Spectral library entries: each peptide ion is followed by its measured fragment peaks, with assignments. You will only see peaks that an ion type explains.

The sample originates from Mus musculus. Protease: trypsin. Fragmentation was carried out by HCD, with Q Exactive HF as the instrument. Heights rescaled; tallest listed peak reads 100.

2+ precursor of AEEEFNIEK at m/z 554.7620
m/z 102.0554, Int. 35.7 E immonium
m/z 120.0812, Int. 17.7 F immonium
m/z 129.1024, Int. 22.1 y1-H2O
m/z 130.0865, Int. 20.4 y1-NH3
m/z 147.1127, Int. 45.5 y1
m/z 173.0921, Int. 100.0 a2
m/z 201.0871, Int. 62.6 b2
m/z 258.1451, Int. 23.4 y2-H2O
m/z 276.1553, Int. 30.6 y2
m/z 389.2390, Int. 11.7 y3
m/z 503.2851, Int. 19.5 y4
m/z 520.2058, Int. 8.8 int. EEFN
m/z 650.3511, Int. 21.8 y5
m/z 779.3937, Int. 21.6 y6
m/z 890.4191, Int. 11.3 y7-H2O
m/z 908.4347, Int. 41.8 y7
Match probability: 99%